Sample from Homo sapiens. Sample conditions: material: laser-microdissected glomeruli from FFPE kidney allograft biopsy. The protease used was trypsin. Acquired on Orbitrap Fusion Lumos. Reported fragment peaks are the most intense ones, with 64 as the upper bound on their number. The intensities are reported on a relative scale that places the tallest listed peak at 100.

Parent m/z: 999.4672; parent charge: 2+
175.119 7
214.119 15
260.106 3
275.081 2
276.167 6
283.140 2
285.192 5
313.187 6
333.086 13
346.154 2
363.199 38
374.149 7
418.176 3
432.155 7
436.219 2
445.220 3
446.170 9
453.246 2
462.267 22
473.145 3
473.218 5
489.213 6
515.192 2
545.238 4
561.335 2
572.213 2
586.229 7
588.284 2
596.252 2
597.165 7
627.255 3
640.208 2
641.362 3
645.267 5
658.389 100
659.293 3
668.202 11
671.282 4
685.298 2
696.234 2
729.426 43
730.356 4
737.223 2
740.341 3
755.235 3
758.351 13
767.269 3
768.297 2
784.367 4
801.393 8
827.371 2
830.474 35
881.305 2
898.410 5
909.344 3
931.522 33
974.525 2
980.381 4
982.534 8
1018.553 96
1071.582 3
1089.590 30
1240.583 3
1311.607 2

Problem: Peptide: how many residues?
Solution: Number of residues: 20.

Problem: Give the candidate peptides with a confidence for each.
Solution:
  GGVVC(+57.02)GDLC(+47.98)ASTTAPVVSTR (very likely)

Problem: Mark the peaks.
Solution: {"y1+": 175.12, "b3+": 214.12, "int(VC(+57.02))": 260.11, "y2+": 276.17, "a4+": 285.19, "b4+": 313.19, "int(C(+57.02)GD)": 333.09, "y3+": 363.20, "int(VC(+57.02)GD)": 432.16, "a5+": 445.22, "int(C(+57.02)GDL)": 446.17, "y4+": 462.27, "b5+": 473.22, "y5+": 561.34, "b7-H2O+": 627.26, "y6-NH3+": 641.36, "b7+": 645.27, "y6+": 658.39, "y7+": 729.43, "a8+": 730.36, "b8-H2O+": 740.34, "b8+": 758.35, "y8+": 830.47, "b9+": 909.34, "y9+": 931.52, "b10+": 980.38, "y10+": 1018.55, "y11-H2O+": 1071.58, "y11+": 1089.59, "y12+": 1240.58}